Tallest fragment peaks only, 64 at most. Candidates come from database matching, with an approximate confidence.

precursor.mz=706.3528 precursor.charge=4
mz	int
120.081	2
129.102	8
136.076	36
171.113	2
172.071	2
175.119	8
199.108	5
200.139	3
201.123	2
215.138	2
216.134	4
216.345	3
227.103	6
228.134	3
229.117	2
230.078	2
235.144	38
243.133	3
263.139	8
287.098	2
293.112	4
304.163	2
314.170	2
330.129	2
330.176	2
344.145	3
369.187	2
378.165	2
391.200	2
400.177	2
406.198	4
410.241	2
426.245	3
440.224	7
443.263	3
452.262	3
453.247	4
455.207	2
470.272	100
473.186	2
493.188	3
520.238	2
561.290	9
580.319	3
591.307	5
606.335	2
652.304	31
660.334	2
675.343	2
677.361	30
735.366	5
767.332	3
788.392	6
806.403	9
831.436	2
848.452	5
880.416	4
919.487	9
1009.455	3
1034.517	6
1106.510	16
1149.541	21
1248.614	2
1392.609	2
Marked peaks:
* 136.076 = imm(Y)
* 171.113 = int. LG
* 172.071 = int. GN
* 175.119 = y1
* 199.108 = b2-17
* 200.139 = int. NI-28
* 201.123 = int. LD-28
* 215.138 = int. EL-28
* 216.134 = b2
* 227.103 = int. PE
* 228.134 = int. NI
* 229.117 = int. LD
* 230.078 = int. ND
* 243.133 = int. EL
* 287.098 = int. GND
* 293.112 = int. YE
* 330.176 = b3
* 369.187 = int. PDR
* 391.200 = int. NIY
* 406.198 = int. IYE
* 440.224 = int. DRPA
* 443.263 = b4
* 452.262 = y4-18
* 453.247 = y4-17
* 470.272 = y4
* 520.238 = int. NIYE
* 561.290 = y10(2+)
* 652.304 = int. PDRPAD
* 675.343 = y12(2+)
* 735.366 = b6
* 788.392 = y14(2+)
* 848.452 = b7
Peptide: SKNIYELLGNDPELDPDRPADPPTR
Estimated confidence: 0.90
Chemical formula: C122H192N34O43
Monoisotopic mass: 2821.3883 Da
Precursor mass error: -2.2 ppm
Protein: Hyaluronan/mRNA-binding protein domain-containing protein (AA0117_g3783, A0A177DUY8)
Neutral mass: 2821.382 Da
Termini: one end was not made by the enzyme

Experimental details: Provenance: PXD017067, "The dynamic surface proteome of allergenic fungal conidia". The study profiles surface-exposed and secreted proteins of allergenic fungal conidia by trypsin shaving, comparing the Aspergillus fumigatus surface proteome across growth temperatures and germination stages, and extends the comparison to Alternaria alternata, Penicillium rubens and Cladosporium herbarum. Sample details: organism: Alternaria alternata; material: resting conidia. Proteolysis was carried out with trypsin. The experiment used Q Exactive as its mass spectrometer.